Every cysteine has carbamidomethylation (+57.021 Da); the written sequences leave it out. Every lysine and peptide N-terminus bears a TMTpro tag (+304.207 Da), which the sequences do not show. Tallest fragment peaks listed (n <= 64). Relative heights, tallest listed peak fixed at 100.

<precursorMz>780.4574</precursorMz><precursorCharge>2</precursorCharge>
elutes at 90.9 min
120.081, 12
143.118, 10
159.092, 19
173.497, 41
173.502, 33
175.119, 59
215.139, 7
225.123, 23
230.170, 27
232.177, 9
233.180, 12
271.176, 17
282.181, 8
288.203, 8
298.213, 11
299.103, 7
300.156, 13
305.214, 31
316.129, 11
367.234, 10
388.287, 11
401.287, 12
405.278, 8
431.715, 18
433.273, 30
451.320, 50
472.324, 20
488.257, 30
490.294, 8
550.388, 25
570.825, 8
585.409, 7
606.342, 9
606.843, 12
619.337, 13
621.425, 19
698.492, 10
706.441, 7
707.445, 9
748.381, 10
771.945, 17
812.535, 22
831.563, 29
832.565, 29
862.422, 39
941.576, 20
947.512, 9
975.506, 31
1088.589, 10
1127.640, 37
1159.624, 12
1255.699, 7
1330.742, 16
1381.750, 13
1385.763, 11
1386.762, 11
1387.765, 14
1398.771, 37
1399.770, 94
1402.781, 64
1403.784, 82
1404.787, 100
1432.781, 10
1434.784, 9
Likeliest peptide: QGEENLLAILR
Chance of being right: 99%
Modified residues: only the fixed ones
Elemental formula: C62[13C]7H119N17[15N]2O21
Monoisotopic mass: 1558.9003 Da
Species: Rattus norvegicus
Measured neutral mass: 1558.900 Da
Residues the ladder does not order: none
Explained peaks:
175.119 y1
862.422 b5
1127.640 y10
975.506 b6
305.214 tag ion
433.273 b1
812.535 y7
941.576 y8
472.324 y4
771.945 p-NH3++
271.176 y2-NH3
619.337 b3
1159.624 b8
401.287 y3
298.213 internal LLA
1088.589 b7
698.492 y6
748.381 b4
947.512 a6
288.203 y2
490.294 b2
405.278 a1
585.409 y5

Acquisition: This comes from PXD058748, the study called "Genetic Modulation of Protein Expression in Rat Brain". The sample analysed here came from Rattus norvegicus. The sample: material: whole brain. Digested with trypsin. The mass spectrometer used was Orbitrap Fusion, with HCD as the fragmentation method.